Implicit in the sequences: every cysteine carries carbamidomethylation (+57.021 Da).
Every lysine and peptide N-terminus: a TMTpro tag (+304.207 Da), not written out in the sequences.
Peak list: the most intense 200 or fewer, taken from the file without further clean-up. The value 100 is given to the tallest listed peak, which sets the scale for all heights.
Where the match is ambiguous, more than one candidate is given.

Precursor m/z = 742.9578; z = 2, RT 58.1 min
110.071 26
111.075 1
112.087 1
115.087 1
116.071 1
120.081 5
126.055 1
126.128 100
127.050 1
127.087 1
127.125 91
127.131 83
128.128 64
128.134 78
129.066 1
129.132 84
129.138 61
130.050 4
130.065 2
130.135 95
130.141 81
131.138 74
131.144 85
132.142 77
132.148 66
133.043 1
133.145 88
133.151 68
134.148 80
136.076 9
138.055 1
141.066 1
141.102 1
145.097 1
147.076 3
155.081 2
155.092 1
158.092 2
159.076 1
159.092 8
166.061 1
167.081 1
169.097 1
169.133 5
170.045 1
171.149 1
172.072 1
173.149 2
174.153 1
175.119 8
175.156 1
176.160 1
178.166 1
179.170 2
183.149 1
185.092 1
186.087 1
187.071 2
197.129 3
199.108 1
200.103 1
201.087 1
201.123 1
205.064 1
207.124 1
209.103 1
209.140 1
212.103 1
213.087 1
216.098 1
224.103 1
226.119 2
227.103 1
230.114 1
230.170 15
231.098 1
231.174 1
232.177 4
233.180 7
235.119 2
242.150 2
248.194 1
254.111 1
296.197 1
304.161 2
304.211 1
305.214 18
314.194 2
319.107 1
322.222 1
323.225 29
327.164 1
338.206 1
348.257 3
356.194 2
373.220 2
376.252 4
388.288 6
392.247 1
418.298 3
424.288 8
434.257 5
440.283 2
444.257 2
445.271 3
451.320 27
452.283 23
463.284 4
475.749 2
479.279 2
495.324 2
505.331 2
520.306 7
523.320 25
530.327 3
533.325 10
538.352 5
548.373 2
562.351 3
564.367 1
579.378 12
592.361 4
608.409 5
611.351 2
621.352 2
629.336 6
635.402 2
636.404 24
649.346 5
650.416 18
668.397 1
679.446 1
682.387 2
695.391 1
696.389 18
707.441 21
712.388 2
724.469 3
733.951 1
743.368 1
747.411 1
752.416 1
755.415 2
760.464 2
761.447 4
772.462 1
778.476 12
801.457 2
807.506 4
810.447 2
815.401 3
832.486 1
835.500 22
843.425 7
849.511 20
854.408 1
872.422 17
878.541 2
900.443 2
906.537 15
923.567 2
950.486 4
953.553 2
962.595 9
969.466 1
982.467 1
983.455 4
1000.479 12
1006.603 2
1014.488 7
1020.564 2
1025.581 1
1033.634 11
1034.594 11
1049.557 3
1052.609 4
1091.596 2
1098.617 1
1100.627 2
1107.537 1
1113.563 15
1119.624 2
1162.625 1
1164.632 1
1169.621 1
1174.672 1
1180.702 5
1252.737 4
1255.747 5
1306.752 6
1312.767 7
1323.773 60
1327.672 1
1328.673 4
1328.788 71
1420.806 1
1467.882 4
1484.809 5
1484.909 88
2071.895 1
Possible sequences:
1. FALAQAQK [0.99]
Cleavages seen: 7 of 7
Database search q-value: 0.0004
Protein's organism: Rattus norvegicus
Residues the ladder does not order: none
What each peak is: 451.320 is y1, 579.378 is y2, 650.416 is y3, 778.476 is y4, 849.511 is y5, 962.595 is y6, 1033.634 is y7, 452.283 is b1, 523.320 is b2, 636.404 is b3, 707.441 is b4, 835.500 is b5, 906.537 is b6, 1034.594 is b7, 562.351 is y2-NH3, 760.464 is y4-H2O, 761.447 is y4-NH3, 832.486 is y5-NH3, 424.288 is a1, 495.324 is a2, 608.409 is a3, 679.446 is a4, 807.506 is a5, 878.541 is a6, 1006.603 is a7, 733.951 is precursor-H2O²⁺, 1484.909 is precursor, 120.081 is immonium F, 305.214 is intact tag, 126.128 is reporter, 127.125 is reporter, 127.131 is reporter, 128.128 is reporter, 128.134 is reporter, 129.132 is reporter, 129.138 is reporter, 130.135 is reporter, 130.141 is reporter, 131.138 is reporter, 131.144 is reporter, 132.142 is reporter, 132.148 is reporter, 133.145 is reporter, 133.151 is reporter, 134.148 is reporter

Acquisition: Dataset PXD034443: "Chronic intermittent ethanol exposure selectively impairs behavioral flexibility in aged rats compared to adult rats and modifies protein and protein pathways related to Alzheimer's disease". Source organism: Rattus norvegicus. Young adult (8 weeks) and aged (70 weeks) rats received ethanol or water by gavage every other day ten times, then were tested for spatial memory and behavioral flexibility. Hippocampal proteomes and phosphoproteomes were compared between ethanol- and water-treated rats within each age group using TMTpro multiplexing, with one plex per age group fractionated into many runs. The sample: material: hippocampus; time: young adult (8 weeks old at start); tmt mix: ethanol gavage and water gavage rats; fraction: 20. The digestion used trypsin. The instrument was Q Exactive HF.